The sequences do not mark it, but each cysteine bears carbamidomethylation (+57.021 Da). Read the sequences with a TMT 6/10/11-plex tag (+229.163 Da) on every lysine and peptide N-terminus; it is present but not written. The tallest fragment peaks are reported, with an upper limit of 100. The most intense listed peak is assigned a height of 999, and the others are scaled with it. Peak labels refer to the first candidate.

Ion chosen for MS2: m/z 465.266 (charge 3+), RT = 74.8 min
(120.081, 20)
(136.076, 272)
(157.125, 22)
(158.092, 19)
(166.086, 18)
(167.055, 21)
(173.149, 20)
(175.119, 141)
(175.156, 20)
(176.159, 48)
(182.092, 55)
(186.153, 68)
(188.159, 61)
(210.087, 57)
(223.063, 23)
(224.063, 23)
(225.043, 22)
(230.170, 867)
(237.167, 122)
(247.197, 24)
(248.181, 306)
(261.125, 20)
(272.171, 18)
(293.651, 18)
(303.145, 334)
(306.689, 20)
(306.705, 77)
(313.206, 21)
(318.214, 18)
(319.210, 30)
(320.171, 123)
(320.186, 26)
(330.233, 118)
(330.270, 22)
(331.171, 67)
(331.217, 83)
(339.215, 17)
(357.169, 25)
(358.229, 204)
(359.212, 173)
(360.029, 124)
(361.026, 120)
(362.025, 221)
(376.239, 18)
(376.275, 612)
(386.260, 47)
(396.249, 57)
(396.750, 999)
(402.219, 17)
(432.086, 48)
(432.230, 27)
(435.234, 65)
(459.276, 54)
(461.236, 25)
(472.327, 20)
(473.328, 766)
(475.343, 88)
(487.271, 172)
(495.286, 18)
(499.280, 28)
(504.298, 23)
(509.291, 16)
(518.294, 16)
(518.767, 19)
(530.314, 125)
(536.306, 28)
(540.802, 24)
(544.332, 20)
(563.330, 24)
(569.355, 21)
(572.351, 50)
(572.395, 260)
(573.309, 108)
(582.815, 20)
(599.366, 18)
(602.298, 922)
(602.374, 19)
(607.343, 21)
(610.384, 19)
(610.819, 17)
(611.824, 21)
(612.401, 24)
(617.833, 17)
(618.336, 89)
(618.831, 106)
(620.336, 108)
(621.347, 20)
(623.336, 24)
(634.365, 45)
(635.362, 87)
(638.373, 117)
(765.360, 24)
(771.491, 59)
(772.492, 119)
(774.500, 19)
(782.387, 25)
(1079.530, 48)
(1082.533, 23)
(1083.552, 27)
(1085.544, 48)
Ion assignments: 136.076 -> imm. Y | 230.170 -> intact tag | 237.167 -> y2^2+ | 306.705 -> y3-NH3^2+ | 320.171 -> int(YR) | 331.217 -> a1 | 359.212 -> b1 | 376.275 -> y1 | 396.750 -> y4^2+ | 459.276 -> a2 | 461.236 -> b5^2+ | 473.328 -> y2 | 487.271 -> b2 | 509.291 -> y6-H2O^2+ | 518.294 -> y6^2+ | 602.298 -> b3 | 612.401 -> y3-NH3 | 765.360 -> b4
Proposed peptides:
* EQDYRPK (0.98)
Modified residues: only the fixed ones | Theoretical neutral mass: 1392.7767 Da | Share of listed intensity explained: 54% | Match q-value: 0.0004 | Protein's organism: Homo sapiens | Precursor neutral mass: 1392.776 Da | Order taken from the database: none

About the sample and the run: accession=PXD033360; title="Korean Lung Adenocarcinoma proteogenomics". The sample material stems from Homo sapiens. Sample details: material: lung tissue; clinical group: never-smoker lung adenocarcinoma without EGFR or ALK alteration; extract: tryptic peptides, high-pH reversed-phase fraction, global proteome; fraction: 5. Enzymatic digestion was performed using trypsin. The measurements used Q Exactive as the mass spectrometer and HCD for fragmentation.